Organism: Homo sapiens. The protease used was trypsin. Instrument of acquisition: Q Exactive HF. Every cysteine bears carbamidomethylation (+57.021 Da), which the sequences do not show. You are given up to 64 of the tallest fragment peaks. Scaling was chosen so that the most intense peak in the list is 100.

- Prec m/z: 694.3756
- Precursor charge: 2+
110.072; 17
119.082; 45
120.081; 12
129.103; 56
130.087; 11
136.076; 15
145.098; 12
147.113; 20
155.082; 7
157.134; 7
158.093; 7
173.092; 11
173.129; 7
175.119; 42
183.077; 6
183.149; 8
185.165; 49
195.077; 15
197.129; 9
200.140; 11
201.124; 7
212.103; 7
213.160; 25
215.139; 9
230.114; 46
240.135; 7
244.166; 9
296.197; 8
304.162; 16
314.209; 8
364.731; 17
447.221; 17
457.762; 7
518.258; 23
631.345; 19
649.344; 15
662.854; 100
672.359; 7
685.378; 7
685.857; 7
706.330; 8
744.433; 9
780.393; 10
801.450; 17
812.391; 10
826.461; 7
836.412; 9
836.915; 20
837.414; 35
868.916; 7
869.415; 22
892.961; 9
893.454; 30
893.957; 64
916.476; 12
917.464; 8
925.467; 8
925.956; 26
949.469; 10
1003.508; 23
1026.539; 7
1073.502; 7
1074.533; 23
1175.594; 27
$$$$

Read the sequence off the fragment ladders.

The uncharged mass of the precursor at m/z 694.3756 (2+) is 1386.737 Da.

From the C-terminus, the y series, with water plus one proton (19.018) as its origin:
y1 147.113: +128.095 = K
y 447.221: +300.108 = perhaps H + Y, or N + W (order unknown)
y 518.258: +71.037 = A
y 631.345: +113.087 = L/I
y 744.433: +113.088 = L/I
y 801.450: +57.017 = G
y 916.476: +115.026 = D
y 1003.508: +87.032 = S
y 1175.594: +172.086 = perhaps A + T (order unknown)
From the last y ion to the whole peptide (MH+): 212.15 = perhaps L/I + V (order unknown)

b series, read from the N-terminus, beginning at a proton (1.007):
b2 213.160: +212.153 = perhaps L/I + V (order unknown)
b3 314.209: +101.049 = T

The complement of y 1003.508 lies 71.03 from b 314.209: A

These singly charged ions give only part of the sequence: [212.153]TASDGLLA[300.108]K. Read L as L or I.

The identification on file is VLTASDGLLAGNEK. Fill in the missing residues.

- VL: calculated 212.152, observed 212.153
- GNE: calculated 300.107, observed 300.108
Peptide mass: 1386.735 Da (calculated).

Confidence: 99%
Peak identities: y1-18 (129.103), y1-17 (130.087), y1 (147.113), a2 (185.165), b2 (213.160), b3-18 (296.197), b3 (314.209), y4 (447.221), y5 (518.258), y6 (631.345), parent-18(2+) (685.378), parent-17(2+) (685.857), y7 (744.433), y8 (801.450), y9 (916.476), y10 (1003.508), y12 (1175.594)